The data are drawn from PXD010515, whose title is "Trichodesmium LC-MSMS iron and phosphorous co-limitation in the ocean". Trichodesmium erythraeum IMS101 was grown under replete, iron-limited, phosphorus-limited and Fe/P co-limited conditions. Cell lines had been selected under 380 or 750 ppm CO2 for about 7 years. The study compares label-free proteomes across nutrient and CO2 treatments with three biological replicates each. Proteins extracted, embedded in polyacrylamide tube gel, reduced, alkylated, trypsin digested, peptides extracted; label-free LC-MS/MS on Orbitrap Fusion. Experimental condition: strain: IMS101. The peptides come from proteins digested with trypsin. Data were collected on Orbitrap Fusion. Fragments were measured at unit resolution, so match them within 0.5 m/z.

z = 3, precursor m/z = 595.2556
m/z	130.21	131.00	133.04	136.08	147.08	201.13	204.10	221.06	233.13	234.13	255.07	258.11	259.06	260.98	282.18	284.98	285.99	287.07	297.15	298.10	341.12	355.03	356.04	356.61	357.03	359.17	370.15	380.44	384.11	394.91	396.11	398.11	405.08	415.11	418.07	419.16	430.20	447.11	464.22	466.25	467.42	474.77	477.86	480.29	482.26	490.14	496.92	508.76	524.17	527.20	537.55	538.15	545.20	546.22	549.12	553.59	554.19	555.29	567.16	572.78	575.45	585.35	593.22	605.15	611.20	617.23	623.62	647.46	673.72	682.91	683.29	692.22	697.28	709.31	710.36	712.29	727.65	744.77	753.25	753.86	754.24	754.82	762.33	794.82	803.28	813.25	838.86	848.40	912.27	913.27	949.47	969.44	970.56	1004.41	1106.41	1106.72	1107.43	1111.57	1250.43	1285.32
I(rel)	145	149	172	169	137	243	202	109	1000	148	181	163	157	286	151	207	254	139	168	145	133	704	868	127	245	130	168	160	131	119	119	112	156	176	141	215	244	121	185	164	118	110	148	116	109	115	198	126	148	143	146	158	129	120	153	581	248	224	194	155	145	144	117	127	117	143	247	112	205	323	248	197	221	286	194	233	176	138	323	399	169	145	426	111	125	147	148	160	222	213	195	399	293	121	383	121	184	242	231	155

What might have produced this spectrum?
FIC(+57.02)PC(+57.02)HGSQYDNTGK, probability 99%

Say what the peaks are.
147.08 (y1+), 204.10 (y2+), 419.16 (y4+), 697.28 (y6+), 912.27 (y8+), 969.44 (y9+), 1106.41 (y10+), 553.59 (y10++), 762.33 (y13++), 260.98 (b2+), 480.29 (b8++), 1250.43 (b10+), 683.29 (b11++), 753.25 (y13-H2O++), 233.13 (a2+), 136.08 (Imm-Y), 970.56 (y9+ M+1)

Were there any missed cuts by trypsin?
Count: 0.

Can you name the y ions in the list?
y1, y2, y4, y6, y8, y9, y10 and y13.